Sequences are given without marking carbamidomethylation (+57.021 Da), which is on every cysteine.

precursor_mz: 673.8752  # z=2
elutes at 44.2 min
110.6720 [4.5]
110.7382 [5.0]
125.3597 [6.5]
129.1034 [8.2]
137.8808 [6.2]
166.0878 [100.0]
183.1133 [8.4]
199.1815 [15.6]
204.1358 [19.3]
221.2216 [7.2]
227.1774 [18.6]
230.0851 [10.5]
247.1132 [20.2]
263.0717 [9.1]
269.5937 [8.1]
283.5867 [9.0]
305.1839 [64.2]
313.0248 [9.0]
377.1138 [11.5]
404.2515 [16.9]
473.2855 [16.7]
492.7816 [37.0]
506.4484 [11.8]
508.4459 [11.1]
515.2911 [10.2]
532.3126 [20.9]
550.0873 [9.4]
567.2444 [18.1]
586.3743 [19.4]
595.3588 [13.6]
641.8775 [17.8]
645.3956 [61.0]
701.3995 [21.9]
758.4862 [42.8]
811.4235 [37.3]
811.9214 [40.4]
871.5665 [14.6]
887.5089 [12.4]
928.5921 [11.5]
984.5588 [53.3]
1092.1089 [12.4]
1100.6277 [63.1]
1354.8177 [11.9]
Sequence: VM(+15.99)DNLLIQVTGK (very strong, 99%)
Mods: oxidation on M2
Calculated mass: 1345.7275 Da
Share of listed intensity explained: 41%
Backbone bonds with an ion: 8 of 11
Protein: tRNA wybutosine-synthesizing protein 5 (TYW5, A2RUC4)
Protein positions: 163-174
Observed mass: 1345.736 Da
Ions assigned: 129.1034 y1-H2O, 183.1133 b2-CH4SO, 204.1358 y2, 247.1132 b2, 305.1839 y3, 377.1138 internal M(+15.99)DN, 404.2515 y4, 515.2911 y5-NH3, 532.3126 y5, 641.8775 prec-CH4SO++, 645.3956 y6, 758.4862 y7, 871.5665 y8, 1100.6277 y10

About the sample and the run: The sample material stems from Homo sapiens. The fragmentation method was HCD.